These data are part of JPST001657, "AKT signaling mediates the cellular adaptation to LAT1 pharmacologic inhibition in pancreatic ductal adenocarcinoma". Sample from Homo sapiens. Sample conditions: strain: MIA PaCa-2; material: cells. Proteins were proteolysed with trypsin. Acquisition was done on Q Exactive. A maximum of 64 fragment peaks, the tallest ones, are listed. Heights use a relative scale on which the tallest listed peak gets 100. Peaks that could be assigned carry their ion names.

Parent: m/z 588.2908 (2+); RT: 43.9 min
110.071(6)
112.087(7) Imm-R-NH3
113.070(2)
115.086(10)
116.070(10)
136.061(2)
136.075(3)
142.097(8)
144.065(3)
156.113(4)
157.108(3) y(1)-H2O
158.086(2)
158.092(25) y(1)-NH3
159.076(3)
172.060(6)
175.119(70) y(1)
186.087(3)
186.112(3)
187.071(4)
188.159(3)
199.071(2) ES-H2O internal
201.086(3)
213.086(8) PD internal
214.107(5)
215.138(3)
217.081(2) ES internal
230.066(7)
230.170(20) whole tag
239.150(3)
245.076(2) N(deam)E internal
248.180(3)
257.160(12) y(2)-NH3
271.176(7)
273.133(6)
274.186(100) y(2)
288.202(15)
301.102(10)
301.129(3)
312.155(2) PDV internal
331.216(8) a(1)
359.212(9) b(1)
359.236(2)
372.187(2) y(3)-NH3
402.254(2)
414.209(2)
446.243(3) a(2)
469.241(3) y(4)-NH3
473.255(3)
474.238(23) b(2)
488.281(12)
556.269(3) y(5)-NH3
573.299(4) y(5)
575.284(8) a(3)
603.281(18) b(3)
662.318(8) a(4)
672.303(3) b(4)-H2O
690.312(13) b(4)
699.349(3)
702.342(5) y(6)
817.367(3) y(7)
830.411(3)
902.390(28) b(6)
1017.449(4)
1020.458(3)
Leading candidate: (tmt)-EN(deam)ESPDVR - secure
Modifications: a TMT 6/10/11-plex tag on the N-terminus and deamidation on N2
Elemental formula: C45[13C]4H79N12[15N]O20
Error: +0.1 ppm
Bond coverage: 6 of 7
Protein match: THO complex subunit 1 (THOC1, Q96FV9)